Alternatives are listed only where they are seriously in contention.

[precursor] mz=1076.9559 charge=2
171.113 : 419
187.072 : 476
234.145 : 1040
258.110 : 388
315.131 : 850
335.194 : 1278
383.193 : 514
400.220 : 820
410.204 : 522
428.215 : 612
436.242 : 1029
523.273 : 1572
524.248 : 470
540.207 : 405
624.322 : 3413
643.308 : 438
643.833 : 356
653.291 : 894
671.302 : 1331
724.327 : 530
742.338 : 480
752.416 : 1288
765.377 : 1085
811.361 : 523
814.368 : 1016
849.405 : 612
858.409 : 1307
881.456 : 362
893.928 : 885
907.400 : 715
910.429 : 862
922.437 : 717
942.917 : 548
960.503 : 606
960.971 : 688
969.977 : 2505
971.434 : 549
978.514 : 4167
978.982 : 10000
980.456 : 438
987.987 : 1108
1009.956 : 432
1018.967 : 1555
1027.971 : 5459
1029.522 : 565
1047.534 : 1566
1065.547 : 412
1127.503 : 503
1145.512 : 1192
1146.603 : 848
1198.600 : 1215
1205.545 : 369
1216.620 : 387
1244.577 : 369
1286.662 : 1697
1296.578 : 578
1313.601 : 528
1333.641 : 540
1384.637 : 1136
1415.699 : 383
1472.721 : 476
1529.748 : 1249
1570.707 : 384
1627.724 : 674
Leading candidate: LGAGEGGEAS(+79.97)VS(+79.97)PEKTSTTSK, probability 99%
Mods: phosphorylation on S10 and phosphorylation on S12; Molecular formula: C81H139N23O41P2; Theoretical neutral mass: 2151.8974 Da; Mass error: -0.1 ppm; Bonds covered: 14 of 20; Observed mass: 2151.897 Da; Order not fixed by the main ion series: L1-G2, A3-E5, G6-E8, S20-K21
Fragment matches:
171.113 : 419 b2
187.072 : 476 int. GE
234.145 : 1040 y2
258.110 : 388 int. AGE
315.131 : 850 int. GAGE
335.194 : 1278 y3
383.193 : 514 ?
400.220 : 820 a5
410.204 : 522 b5-18
428.215 : 612 b5
436.242 : 1029 y4
523.273 : 1572 y5
524.248 : 470 b7-18
540.207 : 405 ?
624.322 : 3413 y6
643.308 : 438 a8
643.833 : 356 ?
653.291 : 894 b8-18
671.302 : 1331 b8
724.327 : 530 b9-18
742.338 : 480 b9
752.416 : 1288 y7
765.377 : 1085 ?
811.361 : 523 b10-98
814.368 : 1016 y16-98^2+
849.405 : 612 ?
858.409 : 1307 ?
881.456 : 362 y8
893.928 : 885 ?
907.400 : 715 y18-98^2+
910.429 : 862 b11-98
922.437 : 717 ?
942.917 : 548 y19-98^2+
960.503 : 606 y9-18
960.971 : 688 ?
969.977 : 2505 ?
971.434 : 549 y20-98^2+
978.514 : 4167 y9
978.982 : 10000 ?
980.456 : 438 ?
987.987 : 1108 ?
1009.956 : 432 ?
1018.967 : 1555 ?
1027.971 : 5459 precursor-98^2+
1029.522 : 565 ?
1047.534 : 1566 y10-98
1065.547 : 412 ?
1127.503 : 503 y10-18
1145.512 : 1192 y10
1146.603 : 848 y11-98
1198.600 : 1215 ?
1205.545 : 369 ?
1216.620 : 387 ?
1244.577 : 369 y11
1286.662 : 1697 ?
1296.578 : 578 ?
1313.601 : 528 y12-98
1333.641 : 540 ?
1384.637 : 1136 y13-98
1415.699 : 383 ?
1472.721 : 476 ?
1529.748 : 1249 ?
1570.707 : 384 y15-98
1627.724 : 674 y16-98

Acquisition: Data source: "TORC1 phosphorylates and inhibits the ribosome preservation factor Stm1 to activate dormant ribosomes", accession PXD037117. Species in the dataset: Saccharomyces cerevisiae and Homo sapiens. Recorded for this sample: extract: phosphopeptides (Fe(III)-IMAC enrichment). Data acquired on Orbitrap Fusion Lumos.